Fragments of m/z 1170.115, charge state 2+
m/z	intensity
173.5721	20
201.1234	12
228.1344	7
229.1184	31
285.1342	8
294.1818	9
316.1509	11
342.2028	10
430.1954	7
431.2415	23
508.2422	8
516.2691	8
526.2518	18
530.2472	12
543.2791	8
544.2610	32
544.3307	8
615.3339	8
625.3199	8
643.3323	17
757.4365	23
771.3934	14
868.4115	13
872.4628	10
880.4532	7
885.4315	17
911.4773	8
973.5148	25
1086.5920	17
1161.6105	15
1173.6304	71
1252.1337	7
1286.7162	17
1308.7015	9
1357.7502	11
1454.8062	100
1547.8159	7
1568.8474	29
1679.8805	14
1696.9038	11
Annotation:
- 294.18: y2
- 431.24: y3
- 544.33: y4
- 757.44: y6
- 872.46: y7
- 973.51: y8
- 1086.59: y9
- 1173.63: y10
- 1286.72: y11
- 1357.75: y12
- 1454.81: y13
- 1568.85: y14
- 1696.90: y15
- 229.12: b2
- 342.20: b3
- 544.26: b5
- 643.33: b6
- 771.39: b7
- 885.43: b8
- 1679.88: y15-NH3
- 526.25: b5-H2O
- 625.32: b6-H2O
- 868.41: b8-NH3
- 201.12: a2
- 516.27: a5
- 615.33: a6
- 1161.61: precursor-NH3++
- 228.13: internal-VQ
- 285.13: internal-HF
- 316.15: internal-LSD
- 430.20: internal-SDVQ
First choice: VELSDVQNPAISITDNVLHFK - confident, 99%
Modifications: none
Bonds covered: 16 of 20
Order not shown by the fragments: V1-E2, S4-D5, N16-V17, F20-K21

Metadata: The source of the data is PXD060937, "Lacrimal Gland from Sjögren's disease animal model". Taxonomy: Mus musculus. Sample conditions: material: lacrimal gland; strain: BALB/c; health: healthy control; time: 38 weeks of age; extract: urea lysate, S-Trap tryptic digest. Cleavage enzyme: trypsin. Instrument = Orbitrap Fusion ETD; fragmentation = HCD.